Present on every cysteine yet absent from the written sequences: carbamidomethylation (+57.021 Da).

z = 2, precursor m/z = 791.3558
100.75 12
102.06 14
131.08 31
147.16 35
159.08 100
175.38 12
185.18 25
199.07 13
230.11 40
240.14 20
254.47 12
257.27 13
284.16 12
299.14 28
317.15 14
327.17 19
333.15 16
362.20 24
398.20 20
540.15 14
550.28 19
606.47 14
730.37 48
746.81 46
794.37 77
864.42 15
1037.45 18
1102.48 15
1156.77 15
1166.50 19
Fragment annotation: y3 +SQK (362.20); y5 +ST (550.28); y7 +PM[Oxidation] (794.37); y9 +NE (1037.45); y10 +E (1166.50); b3 +SAA (230.11); b4 +S (317.15); y7-CH4SO (730.37); b4-H2O (299.14); b5-H2O (398.20); a2 (131.08); Imm-E (102.06)
Proposed sequence: SAASVENEPM[Oxidation]STSQK
Posterior probability: 99%
Modifications: oxidation on M10 | Theoretical neutral mass: 1580.6988 Da | Mass error: -1.1 ppm | Intensity explained: 46% | Cleavages seen: 7 of 14 | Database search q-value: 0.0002 | Order not shown by the fragments: S1-A3, N7-E8, P9-M10, S11-T12, S13-K15

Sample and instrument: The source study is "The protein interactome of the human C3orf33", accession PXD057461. Taxonomy: Homo sapiens. Proteins were proteolysed with trypsin. Instrument used: Q Exactive.